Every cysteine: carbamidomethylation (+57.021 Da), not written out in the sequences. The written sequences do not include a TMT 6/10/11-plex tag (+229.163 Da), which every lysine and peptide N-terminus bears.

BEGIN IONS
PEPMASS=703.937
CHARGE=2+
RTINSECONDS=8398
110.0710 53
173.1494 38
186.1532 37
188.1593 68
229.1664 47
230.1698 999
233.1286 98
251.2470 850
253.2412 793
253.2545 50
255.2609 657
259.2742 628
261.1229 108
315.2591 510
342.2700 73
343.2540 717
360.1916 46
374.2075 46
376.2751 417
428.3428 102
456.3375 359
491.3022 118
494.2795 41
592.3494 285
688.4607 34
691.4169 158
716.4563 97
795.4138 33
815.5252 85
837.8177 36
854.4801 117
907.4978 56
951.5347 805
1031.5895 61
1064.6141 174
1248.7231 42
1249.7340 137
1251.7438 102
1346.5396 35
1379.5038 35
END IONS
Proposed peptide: ILPYVTDK
Confidence: high
Modified residues: only the fixed ones
Elemental formula: C61[13C]8H113N11[15N]2O17
Intensity explained: 58%
Backbone bonds with an ion: 7 of 7
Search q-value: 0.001
Organism: Mytilus galloprovincialis
Precursor neutral mass: 1405.859 Da
Residues the ladder does not order: none
Ion assignments:
| m/z | ion |
|---|---|
| 230.1698 | cleaved tag |
| 233.1286 | int PY-CO |
| 261.1229 | int PY |
| 315.2591 | a1 |
| 343.2540 | b1 |
| 360.1916 | int PYV |
| 374.2075 | int LPY |
| 376.2751 | y1 |
| 428.3428 | a2 |
| 456.3375 | b2 |
| 491.3022 | y2 |
| 592.3494 | y3 |
| 688.4607 | a4 |
| 691.4169 | y4 |
| 716.4563 | b4 |
| 815.5252 | b5 |
| 854.4801 | y5 |
| 951.5347 | y6 |
| 1031.5895 | b7 |
| 1064.6141 | y7 |

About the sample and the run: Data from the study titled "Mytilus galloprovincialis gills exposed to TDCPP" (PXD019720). Derived from Mytilus galloprovincialis. The peptides result from digestion with trypsin. For these measurements the instrument was LTQ Orbitrap Elite.